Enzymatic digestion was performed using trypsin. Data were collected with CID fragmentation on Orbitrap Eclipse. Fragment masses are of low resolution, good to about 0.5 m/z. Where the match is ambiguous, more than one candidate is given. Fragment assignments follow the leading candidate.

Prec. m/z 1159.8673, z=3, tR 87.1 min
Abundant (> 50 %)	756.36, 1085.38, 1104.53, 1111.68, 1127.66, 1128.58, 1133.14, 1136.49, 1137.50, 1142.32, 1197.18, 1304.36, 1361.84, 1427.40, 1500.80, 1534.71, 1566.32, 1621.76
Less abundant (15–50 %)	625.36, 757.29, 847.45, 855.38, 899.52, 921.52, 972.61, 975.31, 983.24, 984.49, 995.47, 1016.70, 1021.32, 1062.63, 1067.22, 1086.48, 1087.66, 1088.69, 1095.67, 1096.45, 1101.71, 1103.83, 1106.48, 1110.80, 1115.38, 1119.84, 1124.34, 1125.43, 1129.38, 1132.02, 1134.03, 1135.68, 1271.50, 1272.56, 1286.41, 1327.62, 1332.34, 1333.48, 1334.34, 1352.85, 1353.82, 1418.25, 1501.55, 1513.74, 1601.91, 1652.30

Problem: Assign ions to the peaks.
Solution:
  1500.80 b(24)++
  1361.84 b(22)++
  1136.49 b(8)
  1427.40 b(23)++
  1197.18 b(19)++
  756.36 y(6)
  1621.76 b(13)
  1566.32 b(25)++
  1137.50 b(8) iso1
  1534.71 b(12)
  1085.38 y(9)
  1086.48 y(9) iso1
  1601.91 b(26)++
  1271.50 y(10)
  1103.83 b(18)++
  984.49 y(8)
  625.36 y(5)
  847.45 b(5)
  855.38 y(7)
  972.61 y(16)++
  757.29 y(6) iso1
  1021.32 b(7)
  1652.30 b(27)++
  983.24 b(16)++
  1513.74 y(12)

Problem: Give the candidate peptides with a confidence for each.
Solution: {"(tmtpro)-GEDLQSSDPATESTQNNQWTEVMFMATR": 0.99}

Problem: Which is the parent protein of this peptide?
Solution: Protein PAT1 homolog 1 (PATL1, Q86TB9), residues 696 to 723.